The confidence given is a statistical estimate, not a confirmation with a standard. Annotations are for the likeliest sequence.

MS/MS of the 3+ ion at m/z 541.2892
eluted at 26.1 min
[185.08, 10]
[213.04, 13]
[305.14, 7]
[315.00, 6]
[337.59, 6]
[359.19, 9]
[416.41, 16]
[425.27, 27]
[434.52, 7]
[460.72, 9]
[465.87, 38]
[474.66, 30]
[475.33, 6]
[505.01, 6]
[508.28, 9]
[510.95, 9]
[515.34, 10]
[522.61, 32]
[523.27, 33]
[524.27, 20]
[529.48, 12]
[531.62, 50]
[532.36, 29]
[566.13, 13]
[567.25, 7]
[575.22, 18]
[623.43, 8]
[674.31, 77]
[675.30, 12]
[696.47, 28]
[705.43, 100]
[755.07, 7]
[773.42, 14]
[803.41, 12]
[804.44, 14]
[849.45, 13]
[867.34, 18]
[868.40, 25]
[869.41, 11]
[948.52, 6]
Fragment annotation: y3 +PDK (359.19), y5 +TD (575.22), y6 +V (674.31), y6 2+ (337.59), y7 +V (773.42), y13 2+ (705.43), y14 2+ +V (755.07), b2 +LV (213.04), b8 (849.45), b8 2+ (425.27), b9 +V (948.52), b9 2+ (474.66), y13-H2O 2+ (696.47), b8-H2O 2+ (416.41), b9-H2O 2+ (465.87), b10-H2O 2+ (515.34), b12-H2O 2+ (623.43), a2 (185.08), y6 iso1 (675.30)
Call: LVAVHNNTVVTDPDK (99%)
Modifications: none; Chemical formula: C70H116N20O24; Monoisotopic mass: 1620.8471 Da; Explained intensity: 57%; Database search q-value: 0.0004; Neutral mass: 1620.846 Da; Stretches of unproven order: A3-T8, T11-D12, P13-K15

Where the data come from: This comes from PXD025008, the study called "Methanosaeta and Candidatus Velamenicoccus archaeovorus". Experimental condition: run type: fraction series; organism: Methanosaeta and Candidatus Velamenicoccus archaeovorus (enrichment culture); material: cells; medium: methanogenic medium with limonene as carbon source; extract: 10 000 S pellet (10kS cells); fraction: gel slice 01. Digestion protease: trypsin. Spectra were recorded on LTQ Orbitrap Velos using CID fragmentation. The fragment scans are low resolution (about ±0.5 m/z).